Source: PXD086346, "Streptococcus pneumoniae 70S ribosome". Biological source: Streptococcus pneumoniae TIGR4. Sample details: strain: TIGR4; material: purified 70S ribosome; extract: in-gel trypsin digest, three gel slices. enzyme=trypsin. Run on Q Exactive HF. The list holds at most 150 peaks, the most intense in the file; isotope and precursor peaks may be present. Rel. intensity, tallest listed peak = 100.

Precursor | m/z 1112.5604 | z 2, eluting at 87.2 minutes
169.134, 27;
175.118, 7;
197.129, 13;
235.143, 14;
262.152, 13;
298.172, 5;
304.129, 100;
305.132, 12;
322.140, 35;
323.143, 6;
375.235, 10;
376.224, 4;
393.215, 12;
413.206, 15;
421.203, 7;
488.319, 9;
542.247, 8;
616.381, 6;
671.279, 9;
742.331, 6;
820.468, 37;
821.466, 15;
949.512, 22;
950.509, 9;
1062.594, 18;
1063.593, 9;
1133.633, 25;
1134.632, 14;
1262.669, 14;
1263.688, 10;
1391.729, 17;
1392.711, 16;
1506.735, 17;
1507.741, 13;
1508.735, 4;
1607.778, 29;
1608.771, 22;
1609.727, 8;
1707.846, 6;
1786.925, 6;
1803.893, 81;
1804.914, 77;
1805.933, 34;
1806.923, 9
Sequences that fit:
1) ASYVPVTDEEALEGFQLLSR, 0.99
Modified residues: none
Calculated mass: 2223.1059 Da
Explained intensity: 76%
Cleavages seen: 15 of 19
Protein: Tryptophan synthase beta chain (trpB, Q97P32)
Protein's organism: Streptococcus pneumoniae
Measured neutral mass: 2223.106 Da
Residues whose order the peaks leave open: A1-Y3, P5-V6, G14-F15
Ions assigned: 169.134 int. VP-CO, 175.118 y1, 197.129 int. VP, 262.152 y2, 304.129 b3-H2O, 305.132 b3-H2O 13C, 322.140 b3, 323.143 b3 13C, 375.235 y3, 393.215 a4, 413.206 int. PVTD, 421.203 b4, 488.319 y4, 542.247 int. PVTDE, 616.381 y5, 820.468 y7, 821.466 y7 13C, 949.512 y8, 950.509 y8 13C, 1062.594 y9, 1063.593 y9 13C, 1133.633 y10, 1134.632 y10 13C, 1262.669 y11, 1391.729 y12, 1506.735 y13, 1507.741 y13 13C, 1508.735 y13 13C2, 1607.778 y14, 1608.771 y14 13C, 1803.893 y16